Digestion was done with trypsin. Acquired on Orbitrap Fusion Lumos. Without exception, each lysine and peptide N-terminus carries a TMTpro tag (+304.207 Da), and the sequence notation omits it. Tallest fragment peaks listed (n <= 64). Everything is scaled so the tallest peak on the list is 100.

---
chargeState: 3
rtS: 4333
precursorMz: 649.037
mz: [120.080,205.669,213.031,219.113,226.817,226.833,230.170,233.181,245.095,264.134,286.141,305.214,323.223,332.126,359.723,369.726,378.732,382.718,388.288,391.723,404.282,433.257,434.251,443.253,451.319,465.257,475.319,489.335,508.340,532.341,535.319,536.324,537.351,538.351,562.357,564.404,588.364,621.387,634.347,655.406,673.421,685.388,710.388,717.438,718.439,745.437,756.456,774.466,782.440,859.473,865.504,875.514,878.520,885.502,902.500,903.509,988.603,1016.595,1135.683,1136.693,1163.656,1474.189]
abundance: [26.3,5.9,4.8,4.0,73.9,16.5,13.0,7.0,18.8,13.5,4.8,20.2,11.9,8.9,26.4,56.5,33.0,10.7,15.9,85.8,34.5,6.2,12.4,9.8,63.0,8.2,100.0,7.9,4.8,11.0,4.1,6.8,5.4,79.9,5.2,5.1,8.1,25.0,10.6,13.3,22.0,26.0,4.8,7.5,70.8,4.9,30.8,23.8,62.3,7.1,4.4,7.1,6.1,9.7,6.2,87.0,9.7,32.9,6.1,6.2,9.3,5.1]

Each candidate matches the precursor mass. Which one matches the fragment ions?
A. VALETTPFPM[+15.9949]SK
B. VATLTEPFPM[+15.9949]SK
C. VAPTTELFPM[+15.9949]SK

Best fit: C
Ion types: b and y; matched: 11 for A, 10 for B and 13 for C.

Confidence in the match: almost certain, 99%
What each peak is:
ion	m/z
y1	451.319
y2	538.351
y3	685.388
y4	782.440
y4^2+	391.723
y5^2+	465.257
b1	404.282
b2	475.319
b4	673.421
b5	774.466
b6	903.509
b7	1016.595
b8	1163.656
y3-CH4SO	621.387
y4-CH4SO	718.439
y4-CH4SO^2+	359.723
y4-H2O^2+	382.718
y5-CH4SO	865.504
y5-CH4SO^2+	433.257
b4-H2O	655.406
b5-H2O	756.456
b6-H2O	885.502
a6	875.514
a7	988.603
PM[+15.9949] internal	245.095
PM[+15.9949]S internal	332.126
imm F	120.080
whole tag	305.214